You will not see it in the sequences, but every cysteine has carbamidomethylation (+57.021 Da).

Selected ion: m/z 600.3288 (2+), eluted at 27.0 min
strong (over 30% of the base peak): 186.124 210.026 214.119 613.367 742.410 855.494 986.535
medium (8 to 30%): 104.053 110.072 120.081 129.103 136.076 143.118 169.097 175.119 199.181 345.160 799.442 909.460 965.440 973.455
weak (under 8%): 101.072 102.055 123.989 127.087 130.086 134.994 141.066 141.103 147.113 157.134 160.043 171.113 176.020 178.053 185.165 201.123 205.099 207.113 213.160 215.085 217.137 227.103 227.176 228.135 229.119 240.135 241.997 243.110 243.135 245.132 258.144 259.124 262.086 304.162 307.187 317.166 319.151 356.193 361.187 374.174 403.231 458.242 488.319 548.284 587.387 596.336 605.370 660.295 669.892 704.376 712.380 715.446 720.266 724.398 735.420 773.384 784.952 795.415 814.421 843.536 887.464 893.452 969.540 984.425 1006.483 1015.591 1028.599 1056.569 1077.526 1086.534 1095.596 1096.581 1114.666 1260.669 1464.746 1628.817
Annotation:
- y1, 175.119
- y2, 304.162
- y3, 403.231
- y5, 613.367
- y5^2, 307.187
- y6, 742.410
- y7, 855.494
- y8, 986.535
- b2, 214.119
- b3, 345.160
- b4, 458.242
- y5-17, 596.336
- y6-18, 724.398
- a2, 186.124
- a3, 317.166
- IV-28 internal, 185.165
- VE-28 internal, 201.123
- IV internal, 213.160
- ML-28 internal, 217.137
- EP internal, 227.103
- VE internal, 229.119
- LE internal, 243.135
- ML internal, 245.132
- MLE internal, 374.174
- imm(E), 102.055
- imm(M), 104.053
Potential peptides:
1. NVMLEPIVER (99%)
Chemical formula: C52H90N14O16S
Calculated monoisotopic mass: 1198.6380 Da
Matched intensity: 56%
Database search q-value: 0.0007
Protein match: Uncharacterized protein (ACA1_296050, L8HLH1)
Residues the ladder does not order: N1-V2, P6-I7

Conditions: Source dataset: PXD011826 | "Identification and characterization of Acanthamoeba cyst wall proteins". The origin of the sample is Acanthamoeba castellanii str. Neff. Experimental condition: strain: Neff; material: purified mature cyst walls. Digestion: trypsin.